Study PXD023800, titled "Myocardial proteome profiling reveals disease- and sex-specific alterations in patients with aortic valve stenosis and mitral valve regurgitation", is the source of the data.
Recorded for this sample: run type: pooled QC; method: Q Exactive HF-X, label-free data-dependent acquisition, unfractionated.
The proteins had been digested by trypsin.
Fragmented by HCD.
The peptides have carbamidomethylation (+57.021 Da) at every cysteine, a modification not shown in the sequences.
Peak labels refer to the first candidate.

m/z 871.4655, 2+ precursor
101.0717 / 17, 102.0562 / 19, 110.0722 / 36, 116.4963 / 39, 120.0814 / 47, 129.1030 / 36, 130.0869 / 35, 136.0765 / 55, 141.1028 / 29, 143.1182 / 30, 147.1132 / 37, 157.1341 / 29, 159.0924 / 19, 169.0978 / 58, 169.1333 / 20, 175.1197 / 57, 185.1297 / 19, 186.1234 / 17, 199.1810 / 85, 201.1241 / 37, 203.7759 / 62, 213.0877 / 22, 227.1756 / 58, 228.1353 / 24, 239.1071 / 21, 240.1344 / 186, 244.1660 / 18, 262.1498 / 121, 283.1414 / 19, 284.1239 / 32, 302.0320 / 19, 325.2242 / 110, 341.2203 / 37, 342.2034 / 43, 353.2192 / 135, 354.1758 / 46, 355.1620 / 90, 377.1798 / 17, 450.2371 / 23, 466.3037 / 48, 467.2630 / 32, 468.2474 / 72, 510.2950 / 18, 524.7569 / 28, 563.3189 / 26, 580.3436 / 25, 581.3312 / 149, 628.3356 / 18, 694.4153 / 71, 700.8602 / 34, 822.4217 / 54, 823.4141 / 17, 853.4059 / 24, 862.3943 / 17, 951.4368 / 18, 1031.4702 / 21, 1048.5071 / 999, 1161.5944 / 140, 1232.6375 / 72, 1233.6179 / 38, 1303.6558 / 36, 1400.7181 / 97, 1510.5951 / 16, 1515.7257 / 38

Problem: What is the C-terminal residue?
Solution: R = arginine.

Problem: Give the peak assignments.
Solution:
  175.1197 y1 +R
  262.1498 y2 +S
  377.1798 y3 +D
  822.4217 y7
  1048.5071 y9 +PE
  524.7569 y9++
  1161.5944 y10 +I
  1232.6375 y11 +A
  1303.6558 y12 +A
  1400.7181 y13 +P
  700.8602 y13++
  1515.7257 y14 +N(+0.98)
  227.1756 b2 +IL
  342.2034 b3 +N(+0.98)
  510.2950 b5 +PA
  581.3312 b6 +A
  694.4153 b7 +I
  1031.4702 y9-NH3
  563.3189 b6-H2O
  199.1810 a2
  141.1028 int(PA-CO)
  157.1341 int(AI-CO)
  169.0978 int(PA)
  185.1297 int(AI)
  213.0877 int(N(+0.98)P)
  240.1344 int(PAA)
  284.1239 int(N(+0.98)PA)
  353.2192 int(PAAI)
  355.1620 int(N(+0.98)PAA)
  101.0717 immonium Q
  102.0562 immonium E
  120.0814 immonium F

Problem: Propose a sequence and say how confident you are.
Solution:
- ILN(+0.98)PAAIPEGQFIDSR (prob. 99%)

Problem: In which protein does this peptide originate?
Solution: Myosin-7 (MYH7, P12883), residues 724 to 739.